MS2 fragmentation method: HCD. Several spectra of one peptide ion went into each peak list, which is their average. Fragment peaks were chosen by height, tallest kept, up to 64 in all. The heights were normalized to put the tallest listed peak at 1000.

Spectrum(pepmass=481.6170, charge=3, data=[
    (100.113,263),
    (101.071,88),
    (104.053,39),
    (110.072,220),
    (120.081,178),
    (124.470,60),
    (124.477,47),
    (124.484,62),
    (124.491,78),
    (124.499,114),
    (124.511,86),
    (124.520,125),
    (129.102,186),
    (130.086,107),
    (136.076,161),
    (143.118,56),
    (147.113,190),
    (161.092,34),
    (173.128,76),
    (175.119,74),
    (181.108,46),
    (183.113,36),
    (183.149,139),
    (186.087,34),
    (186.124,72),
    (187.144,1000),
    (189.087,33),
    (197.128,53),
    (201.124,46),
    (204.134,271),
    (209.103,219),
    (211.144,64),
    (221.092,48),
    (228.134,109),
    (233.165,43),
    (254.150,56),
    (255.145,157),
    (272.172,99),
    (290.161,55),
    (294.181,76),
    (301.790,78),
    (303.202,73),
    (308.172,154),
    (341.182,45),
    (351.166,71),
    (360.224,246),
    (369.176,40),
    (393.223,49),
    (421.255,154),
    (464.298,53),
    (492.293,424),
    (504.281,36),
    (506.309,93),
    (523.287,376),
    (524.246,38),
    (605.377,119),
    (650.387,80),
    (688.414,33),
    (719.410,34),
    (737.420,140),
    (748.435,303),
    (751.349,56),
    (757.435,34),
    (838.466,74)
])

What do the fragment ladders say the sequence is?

The precursor at m/z 481.6170, charge 3+, has a neutral mass of 1441.829 Da.

y series read C-terminus first; origin at water plus a proton (19.018):
y1 147.113: +128.095 = K
y2 204.134: +57.021 = G
y3 303.202: +99.068 = V
y4 360.224: +57.022 = G
y5 523.287: +163.063 = Y
y6 650.387: +127.100 = L/I(+14.02)
y7 737.420: +87.033 = S
y8 838.466: +101.046 = T
From the last y ion to the whole peptide (MH+): 604.37 = an unresolved gap

b ladder as read from the N-terminus, with a proton (1.007) as the base:
b2 209.103: +208.096 = a mass that would fit A + H
b3 308.172: +99.069 = V
b4 421.255: +113.083 = L/I
b5 492.293: +71.038 = A
b6 605.377: +113.084 = L/I

Partial sequence: [208.096 Da]VLALTSL[Methyl]YGVGK. L = Leu or Ile.

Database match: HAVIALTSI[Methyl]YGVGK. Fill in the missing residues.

208.096 = HA (calculated 208.096)
Its calculated mass is 1441.829 Da, and the precursor gives 1441.829.

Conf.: firm, 99%
Labelled peaks: immonium H (110.072), y1-18 (129.102), y1-17 (130.086), immonium Y (136.076), y1 (147.113), TS-28 internal (161.092), a2 (181.108), y2-18 (186.124), TS internal (189.087), y2 (204.134), b2 (209.103), YG internal (221.092), b3-18 (290.161), y3 (303.202), b3 (308.172), y4 (360.224), b4 (421.255), a5 (464.298), b5 (492.293), y5 (523.287), b6 (605.377), y6 (650.387), b7-18 (688.414), y7-18 (719.410), y7 (737.420), y8 (838.466)